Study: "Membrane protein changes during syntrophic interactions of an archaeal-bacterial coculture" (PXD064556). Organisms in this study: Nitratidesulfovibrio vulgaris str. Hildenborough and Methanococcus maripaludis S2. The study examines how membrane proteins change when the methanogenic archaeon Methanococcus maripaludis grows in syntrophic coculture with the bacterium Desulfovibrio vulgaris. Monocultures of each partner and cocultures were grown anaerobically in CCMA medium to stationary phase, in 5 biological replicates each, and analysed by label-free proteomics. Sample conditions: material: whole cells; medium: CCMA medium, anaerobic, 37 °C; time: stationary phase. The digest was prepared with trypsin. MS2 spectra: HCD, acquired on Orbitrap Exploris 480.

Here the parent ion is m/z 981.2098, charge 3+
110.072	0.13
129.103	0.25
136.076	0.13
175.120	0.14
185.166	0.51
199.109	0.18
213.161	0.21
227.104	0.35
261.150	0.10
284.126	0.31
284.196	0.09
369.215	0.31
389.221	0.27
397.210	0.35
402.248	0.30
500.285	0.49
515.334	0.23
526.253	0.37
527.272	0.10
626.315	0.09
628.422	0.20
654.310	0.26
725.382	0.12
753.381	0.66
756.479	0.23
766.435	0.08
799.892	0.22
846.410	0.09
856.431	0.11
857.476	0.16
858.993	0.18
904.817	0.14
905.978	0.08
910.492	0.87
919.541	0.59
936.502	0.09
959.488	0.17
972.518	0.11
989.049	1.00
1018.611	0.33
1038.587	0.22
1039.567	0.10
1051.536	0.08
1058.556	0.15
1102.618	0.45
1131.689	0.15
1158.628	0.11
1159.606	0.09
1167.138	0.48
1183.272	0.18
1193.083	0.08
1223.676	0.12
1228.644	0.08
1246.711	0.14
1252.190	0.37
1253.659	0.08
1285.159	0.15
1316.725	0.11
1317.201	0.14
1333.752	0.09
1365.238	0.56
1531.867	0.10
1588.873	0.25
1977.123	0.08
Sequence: LVPEGIEGAVPYKGPTSDIVYQLIGGLR (firm, 99%)
Modified residues: none | Molecular formula: C135H217N33O40 | Calculated mass: 2940.5961 Da | Explained intensity: 68% | Protein match: Inosine-5'-monophosphate dehydrogenase (guaB, Q6M0Y5) | Protein's organism: Methanococcus maripaludis | Order taken from the database: L1-V2, G8-A9, P11-Y12, P15-T16, G25-L27
Explained peaks: 175.120 -> y1 +R; 402.248 -> y4 +GGL; 515.334 -> y5 +I; 628.422 -> y6 +L; 756.479 -> y7 +Q; 919.541 -> y8 +Y; 1018.611 -> y9 +V; 1131.689 -> y10 +I; 1246.711 -> y11 +D; 1333.752 -> y12 +S; 1531.867 -> y14 +PT; 766.435 -> y14++; 1588.873 -> y15 +G; 858.993 -> y16++ +K; 989.049 -> y18++ +PY; 1038.587 -> y19++ +V; 1102.618 -> y21++ +GA; 1167.138 -> y22++ +E; 1223.676 -> y23++ +I; 1252.190 -> y24++ +G; 1316.725 -> y25++ +E; 1365.238 -> y26++ +P; 910.492 -> y26+++; 213.161 -> b2 +LV; 905.978 -> b18++; 1158.628 -> y22-NH3++; 185.166 -> a2; 199.109 -> int PT; 227.104 -> int PE; 284.126 -> int PEG; 284.196 -> int LIG; 389.221 -> int PYK; 397.210 -> int PEGI; 526.253 -> int PEGIE; 136.076 -> imm Y